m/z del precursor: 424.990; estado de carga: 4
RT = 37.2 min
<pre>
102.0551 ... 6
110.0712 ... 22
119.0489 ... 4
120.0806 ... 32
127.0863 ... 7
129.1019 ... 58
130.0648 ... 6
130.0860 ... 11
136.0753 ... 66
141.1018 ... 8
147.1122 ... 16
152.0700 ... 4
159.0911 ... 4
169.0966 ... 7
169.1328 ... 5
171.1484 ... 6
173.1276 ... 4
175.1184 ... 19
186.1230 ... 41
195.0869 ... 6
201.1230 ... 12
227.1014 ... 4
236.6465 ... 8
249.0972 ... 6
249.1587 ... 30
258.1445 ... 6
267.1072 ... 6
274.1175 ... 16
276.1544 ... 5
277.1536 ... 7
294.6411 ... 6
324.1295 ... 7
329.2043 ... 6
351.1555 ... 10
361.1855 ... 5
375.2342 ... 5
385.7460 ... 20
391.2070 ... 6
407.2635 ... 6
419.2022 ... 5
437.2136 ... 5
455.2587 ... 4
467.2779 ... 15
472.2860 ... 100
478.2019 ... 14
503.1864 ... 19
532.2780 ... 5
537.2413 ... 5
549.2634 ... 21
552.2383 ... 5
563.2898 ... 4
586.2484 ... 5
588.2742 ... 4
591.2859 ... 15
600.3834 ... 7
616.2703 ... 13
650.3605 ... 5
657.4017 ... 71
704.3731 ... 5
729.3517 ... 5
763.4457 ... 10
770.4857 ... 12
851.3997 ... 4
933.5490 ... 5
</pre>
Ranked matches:
#1 N[Deamidated]VEHGIIYIGKPSLR (prob. 0.50)
#2 NVEHGIIYIGKPSLR isolated at M+1 (prob. 0.45)
Deamidation and a 13C precursor both add about 1 Da.
Species: Homo sapiens
Observed mass: 1695.931 Da
Explained peaks under the best match:
175.1184 → y1
375.2342 → y3
472.2860 → y4
236.6465 → y4²⁺
600.3834 → y5
657.4017 → y6
329.2043 → y6²⁺
770.4857 → y7
385.7460 → y7²⁺
933.5490 → y8
467.2779 → y8²⁺
455.2587 → y4-NH3
173.1276 → SL-CO internal
186.1230 → GK internal
195.0869 → HG internal
201.1230 → SL internal
249.0972 → EH-H2O internal
249.1587 → IY-CO internal
267.1072 → EH internal
277.1536 → IY internal
324.1295 → EHG internal
437.2136 → EHGI internal
102.0551 → imm. E
110.0712 → imm. H
136.0753 → imm. Y

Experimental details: Material from Homo sapiens was analysed. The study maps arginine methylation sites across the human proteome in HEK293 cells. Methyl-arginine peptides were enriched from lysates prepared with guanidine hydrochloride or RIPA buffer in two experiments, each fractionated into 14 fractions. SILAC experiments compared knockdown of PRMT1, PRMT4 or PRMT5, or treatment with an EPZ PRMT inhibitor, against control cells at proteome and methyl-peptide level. Recorded for this sample: strain: HEK293; material: cells; extract: total proteome; method: SILAC labelling; fraction: 11. Cleaved with trypsin. The experiment used HCD for fragmentation.